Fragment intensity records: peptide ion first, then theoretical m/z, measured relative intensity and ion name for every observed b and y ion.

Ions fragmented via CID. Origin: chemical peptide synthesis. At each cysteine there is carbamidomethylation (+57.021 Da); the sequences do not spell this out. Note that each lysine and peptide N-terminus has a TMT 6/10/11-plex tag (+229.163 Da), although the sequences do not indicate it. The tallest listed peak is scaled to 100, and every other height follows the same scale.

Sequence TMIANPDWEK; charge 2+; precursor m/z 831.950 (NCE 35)
691.398, 100.0 [y3]; 972.502, 72.0 [b7]; 760.422, 67.0 [b5]; 903.477, 66.0 [y5]; 1088.557, 39.0 [y7]; 575.342, 35.0 [b3]
646.380, 35.0 [b4]; 462.258, 30.0 [b2]; 1017.520, 28.0 [y6]; 376.276, 20.0 [y1]; 1201.641, 13.0 [y8]; 331.218, 11.0 [b1]
1287.624, 11.0 [b9]; 1332.682, 11.0 [y9]; 505.318, 9.0 [y2]; 806.425, 6.0 [y4]; 857.475, 5.0 [b6]; 1158.582, 5.0 [b8]

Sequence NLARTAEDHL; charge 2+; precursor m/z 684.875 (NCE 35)
550.799, 100.0 [b8 2+]; 619.328, 29.0 [b9 2+]; 1100.590, 9.0 [b8]; 493.285, 4.0 [b7 2+]; 269.161, 3.0 [y2]; 428.764, 2.0 [b6 2+]
584.267, 2.0 [y5]; 912.453, 2.0 [y8]; 985.563, 2.0 [b7]; 344.213, 1.0 [b1]; 384.188, 1.0 [y3]; 457.297, 1.0 [b2]
528.334, 1.0 [b3]; 1025.537, 1.0 [y9]

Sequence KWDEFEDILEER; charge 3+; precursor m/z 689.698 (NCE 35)
704.861, 100.0 [b7 2+]; 444.771, 48.0 [b3 2+]; 882.466, 43.0 [b10 2+]; 761.403, 33.0 [b8 2+]; 659.372, 28.0 [y5]; 817.945, 23.0 [b9 2+]
304.162, 15.0 [y2]; 509.292, 13.0 [b4 2+]; 1179.553, 12.0 [y9]; 647.794, 11.0 [y10 2+]; 946.988, 11.0 [b11 2+]; 582.826, 8.0 [b5 2+]
774.399, 6.0 [y6]; 1050.510, 6.0 [y8]; 903.442, 4.0 [y7]; 294.218, 3.0 [b1 2+]; 387.257, 3.0 [b2 2+]; 546.288, 3.0 [y4]
888.534, 3.0 [b3]; 587.428, 2.0 [b1]; 1294.580, 2.0 [y10]; 433.204, 1.0 [y3]; 1480.659, 1.0 [y11]